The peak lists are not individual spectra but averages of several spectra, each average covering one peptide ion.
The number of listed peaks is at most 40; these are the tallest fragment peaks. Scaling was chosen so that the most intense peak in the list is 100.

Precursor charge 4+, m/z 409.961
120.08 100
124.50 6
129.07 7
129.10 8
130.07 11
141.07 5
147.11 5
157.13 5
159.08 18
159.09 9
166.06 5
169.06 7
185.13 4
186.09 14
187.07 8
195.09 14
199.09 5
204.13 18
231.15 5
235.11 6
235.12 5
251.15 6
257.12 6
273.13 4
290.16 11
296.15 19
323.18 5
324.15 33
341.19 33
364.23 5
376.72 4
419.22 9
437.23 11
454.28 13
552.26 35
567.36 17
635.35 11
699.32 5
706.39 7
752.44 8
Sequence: HWIDFDAGQLIHGK (confidence 0.99)
PTMs: none
Theoretical neutral mass: 1635.8158 Da
Protein: Altronate dehydratase (uxaA, P42604)
Position in protein: 441-454
Taxon: Escherichia coli
Residues whose order the peaks leave open: H1-W2, D6-A7, G8-Q9
Ion assignments: y1 at 147.11, y2 at 204.13, y3 at 341.19, y4 at 454.28, y5 at 567.36, y7 at 752.44, y7^2 at 376.72, b2 at 324.15, b3 at 437.23, b4 at 552.26, b5 at 699.32, y1-H2O at 129.10, y3-H2O at 323.18, b3-H2O at 419.22, a2 at 296.15, int AG at 129.07, int DA-CO at 159.08, int GQ at 186.09, int DA at 187.07, int HG at 195.09, int IH at 251.15, int AGQ at 257.12, int LIH at 364.23, Imm-F at 120.08, Imm-W at 159.09

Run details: Source organism: Escherichia coli. Spectra were acquired by HCD fragmentation.